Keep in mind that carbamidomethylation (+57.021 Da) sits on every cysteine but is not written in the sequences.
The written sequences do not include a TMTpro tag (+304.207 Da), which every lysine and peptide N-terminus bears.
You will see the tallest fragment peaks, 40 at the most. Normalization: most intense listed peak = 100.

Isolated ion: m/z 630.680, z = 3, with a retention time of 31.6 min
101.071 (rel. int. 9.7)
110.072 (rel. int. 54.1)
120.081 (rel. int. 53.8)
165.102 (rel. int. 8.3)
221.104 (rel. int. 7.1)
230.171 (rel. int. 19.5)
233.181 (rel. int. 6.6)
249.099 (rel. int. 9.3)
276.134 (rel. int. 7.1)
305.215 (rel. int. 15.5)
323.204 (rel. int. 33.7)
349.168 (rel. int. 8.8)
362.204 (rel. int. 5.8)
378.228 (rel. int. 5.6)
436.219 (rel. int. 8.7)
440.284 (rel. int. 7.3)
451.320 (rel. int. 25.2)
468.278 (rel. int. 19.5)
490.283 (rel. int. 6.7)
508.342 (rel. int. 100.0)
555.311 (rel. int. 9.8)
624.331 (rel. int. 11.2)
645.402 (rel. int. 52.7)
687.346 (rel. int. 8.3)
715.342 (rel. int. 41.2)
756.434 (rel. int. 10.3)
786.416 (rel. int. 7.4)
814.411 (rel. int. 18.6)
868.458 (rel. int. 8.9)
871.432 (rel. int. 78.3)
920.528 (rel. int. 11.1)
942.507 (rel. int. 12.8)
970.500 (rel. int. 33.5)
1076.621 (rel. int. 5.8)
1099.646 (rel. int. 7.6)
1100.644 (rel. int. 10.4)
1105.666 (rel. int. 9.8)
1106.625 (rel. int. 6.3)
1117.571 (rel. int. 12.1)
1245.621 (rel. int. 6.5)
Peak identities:
mz,ion
451.320,y1
508.342,y2
645.402,y3
323.204,y3++
920.528,y5
1076.621,y7
468.278,b1
555.311,b2
715.342,b3
814.411,b4
871.432,b5
970.500,b6
1117.571,b7
1245.621,b8
756.434,y4-NH3
440.284,a1
687.346,a3
786.416,a4
942.507,a6
276.134,internal FQ
101.071,imm. Q
110.072,imm. H
120.081,imm. F
305.215,intact tag
First choice: YSCVGVFQHGK [0.99]
Calculated mass: 1889.0115 Da; Bonds covered: 10 of 10; Precursor neutral mass: 1889.018 Da; Stretches of unproven order: none

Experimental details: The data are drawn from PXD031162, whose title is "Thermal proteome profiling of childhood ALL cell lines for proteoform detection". Sample source (organism): Homo sapiens. Recorded for this sample: material: cells; health: childhood B cell precursor acute lymphoblastic leukemia; extract: soluble protein after heat treatment; fraction: 57. Enzyme: trypsin. Data were collected with HCD fragmentation on Q Exactive HF.